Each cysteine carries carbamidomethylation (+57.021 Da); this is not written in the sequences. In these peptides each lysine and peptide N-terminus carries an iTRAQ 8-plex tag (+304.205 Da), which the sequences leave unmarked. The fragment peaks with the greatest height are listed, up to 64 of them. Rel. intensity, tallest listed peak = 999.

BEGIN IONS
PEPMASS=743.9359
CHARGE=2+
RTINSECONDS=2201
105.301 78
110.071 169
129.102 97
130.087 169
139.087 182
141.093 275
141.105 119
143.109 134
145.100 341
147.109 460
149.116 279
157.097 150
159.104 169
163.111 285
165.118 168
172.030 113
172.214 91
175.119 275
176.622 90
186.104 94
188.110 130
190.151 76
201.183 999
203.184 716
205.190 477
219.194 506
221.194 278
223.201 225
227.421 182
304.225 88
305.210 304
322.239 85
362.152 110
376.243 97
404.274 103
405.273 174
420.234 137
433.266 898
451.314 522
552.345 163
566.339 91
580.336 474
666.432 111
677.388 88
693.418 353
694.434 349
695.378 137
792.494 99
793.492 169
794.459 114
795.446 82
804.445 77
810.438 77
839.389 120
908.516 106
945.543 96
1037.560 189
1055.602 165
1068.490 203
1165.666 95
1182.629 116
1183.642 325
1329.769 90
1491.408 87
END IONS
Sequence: QFLVEDK, probability 0.98
Modified residues: only the fixed ones
Formula: C54[13C]14H111N15[15N]2O19
Calculated monoisotopic mass: 1485.8653 Da
Fragment assignments:
451.314 → y(1)
566.339 → y(2)
695.378 → y(3)
794.459 → y(4)
433.266 → b(1)
580.336 → b(2)
693.418 → b(3)
792.494 → b(4)
1037.560 → y(6)-NH3
405.273 → a(1)
552.345 → a(2)
305.210 → cleaved tag

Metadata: Organism: Capra hircus. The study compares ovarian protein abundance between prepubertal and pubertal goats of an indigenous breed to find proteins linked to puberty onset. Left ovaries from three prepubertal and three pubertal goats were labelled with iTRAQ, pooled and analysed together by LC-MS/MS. Proteolytic enzyme: trypsin. Instrument of acquisition: Q Exactive HF.